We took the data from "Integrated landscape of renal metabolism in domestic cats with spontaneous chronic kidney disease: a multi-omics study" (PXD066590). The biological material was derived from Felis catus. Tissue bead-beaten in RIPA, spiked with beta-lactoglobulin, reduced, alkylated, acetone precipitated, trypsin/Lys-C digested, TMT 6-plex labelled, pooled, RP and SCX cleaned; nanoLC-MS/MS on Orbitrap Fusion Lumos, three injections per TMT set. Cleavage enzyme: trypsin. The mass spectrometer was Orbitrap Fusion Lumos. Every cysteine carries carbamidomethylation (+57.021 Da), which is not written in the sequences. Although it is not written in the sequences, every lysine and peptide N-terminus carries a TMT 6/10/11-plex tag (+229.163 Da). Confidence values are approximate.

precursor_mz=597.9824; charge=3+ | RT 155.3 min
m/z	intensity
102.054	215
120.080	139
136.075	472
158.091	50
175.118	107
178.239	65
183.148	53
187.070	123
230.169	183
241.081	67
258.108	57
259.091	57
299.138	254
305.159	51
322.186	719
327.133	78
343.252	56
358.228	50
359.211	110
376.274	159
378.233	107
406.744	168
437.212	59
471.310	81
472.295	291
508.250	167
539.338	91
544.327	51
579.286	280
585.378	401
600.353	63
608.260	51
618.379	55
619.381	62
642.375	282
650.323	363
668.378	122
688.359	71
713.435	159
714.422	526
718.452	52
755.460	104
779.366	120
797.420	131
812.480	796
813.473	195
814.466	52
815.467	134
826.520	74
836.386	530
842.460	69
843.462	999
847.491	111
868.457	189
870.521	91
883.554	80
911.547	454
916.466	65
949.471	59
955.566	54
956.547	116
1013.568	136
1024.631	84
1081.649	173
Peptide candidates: {"ELIEELGEAAADFR": "99%"}
Modified residues: only the fixed ones
Chemical formula: C76[13C]4H127N18[15N]O27
Calculated monoisotopic mass: 1790.9253 Da
Mass error: +0.0 ppm
Intensity explained: 53%
Bond coverage: 13 of 13
Protein's organism: Felis catus
Assigned peaks:
102.054	215	E immonium
120.080	139	F immonium
136.075	472	unassigned
158.091	50	y1-17
175.118	107	y1
178.239	65	unassigned
183.148	53	unassigned
187.070	123	internal GE
230.169	183	tag ion
241.081	67	internal EE-18
258.108	57	internal GEA
259.091	57	internal EE
299.138	254	unassigned
305.159	51	y2-17
322.186	719	y2
327.133	78	unassigned
343.252	56	unassigned
358.228	50	unassigned
359.211	110	b1
376.274	159	unassigned
378.233	107	unassigned
406.744	168	unassigned
437.212	59	y3
471.310	81	unassigned
472.295	291	b2
508.250	167	y4
539.338	91	unassigned
544.327	51	unassigned
579.286	280	y5
585.378	401	b3
600.353	63	unassigned
608.260	51	unassigned
618.379	55	unassigned
619.381	62	unassigned
642.375	282	unassigned
650.323	363	y6
668.378	122	unassigned
688.359	71	unassigned
713.435	159	unassigned
714.422	526	b4
718.452	52	unassigned
755.460	104	unassigned
779.366	120	y7
797.420	131	unassigned
812.480	796	unassigned
813.473	195	unassigned
814.466	52	unassigned
815.467	134	a5
826.520	74	unassigned
836.386	530	y8
842.460	69	unassigned
843.462	999	b5
847.491	111	unassigned
868.457	189	unassigned
870.521	91	unassigned
883.554	80	unassigned
911.547	454	unassigned
916.466	65	unassigned
949.471	59	y9
955.566	54	unassigned
956.547	116	b6
1013.568	136	b7
1024.631	84	unassigned
1081.649	173	unassigned